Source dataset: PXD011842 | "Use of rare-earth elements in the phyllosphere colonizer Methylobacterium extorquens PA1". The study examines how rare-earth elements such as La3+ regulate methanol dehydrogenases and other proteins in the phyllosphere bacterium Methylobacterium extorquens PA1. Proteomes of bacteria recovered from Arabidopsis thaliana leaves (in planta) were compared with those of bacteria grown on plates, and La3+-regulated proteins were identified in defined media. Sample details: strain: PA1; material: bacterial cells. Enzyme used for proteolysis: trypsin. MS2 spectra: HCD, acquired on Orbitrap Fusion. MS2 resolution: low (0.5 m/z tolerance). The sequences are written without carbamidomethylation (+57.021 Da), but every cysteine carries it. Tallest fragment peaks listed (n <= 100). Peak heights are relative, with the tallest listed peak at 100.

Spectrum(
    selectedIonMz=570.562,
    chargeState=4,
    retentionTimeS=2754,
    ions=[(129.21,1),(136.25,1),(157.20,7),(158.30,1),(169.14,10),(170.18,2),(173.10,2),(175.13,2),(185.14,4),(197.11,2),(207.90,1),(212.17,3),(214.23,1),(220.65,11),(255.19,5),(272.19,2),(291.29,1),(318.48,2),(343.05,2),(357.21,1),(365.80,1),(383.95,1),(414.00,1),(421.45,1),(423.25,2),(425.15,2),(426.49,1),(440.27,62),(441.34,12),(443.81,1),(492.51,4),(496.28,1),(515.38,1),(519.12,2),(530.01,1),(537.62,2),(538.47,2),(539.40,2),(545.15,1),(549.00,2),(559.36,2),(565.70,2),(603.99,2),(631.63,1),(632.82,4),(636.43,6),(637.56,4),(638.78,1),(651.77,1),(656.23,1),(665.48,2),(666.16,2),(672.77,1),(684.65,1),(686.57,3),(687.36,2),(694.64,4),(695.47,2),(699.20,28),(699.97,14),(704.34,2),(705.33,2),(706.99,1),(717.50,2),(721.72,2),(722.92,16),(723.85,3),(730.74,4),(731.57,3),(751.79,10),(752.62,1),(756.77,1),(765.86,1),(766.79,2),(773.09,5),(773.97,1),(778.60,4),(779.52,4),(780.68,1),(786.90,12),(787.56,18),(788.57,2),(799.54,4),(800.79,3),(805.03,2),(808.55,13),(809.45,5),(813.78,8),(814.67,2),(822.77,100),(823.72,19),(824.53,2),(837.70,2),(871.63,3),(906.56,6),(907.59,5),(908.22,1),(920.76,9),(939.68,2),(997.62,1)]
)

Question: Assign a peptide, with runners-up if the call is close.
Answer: LATVGFGGRREEVEAAPVPAPR, probability 0.99

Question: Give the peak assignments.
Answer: 185.14 [b2], 220.65 [y4^2+], 255.19 [y2-NH3], 272.19 [y2], 440.27 [y4], 441.34 [y4 isotope], 632.82 [y12^2+], 636.43 [y6], 699.20 [y20^3+], 722.92 [y21^3+], 751.79 [b14^2+], 786.90 [b15^2+], 808.55 [y15-H2O^2+], 822.77 [b16^2+], 920.76 [b18^2+]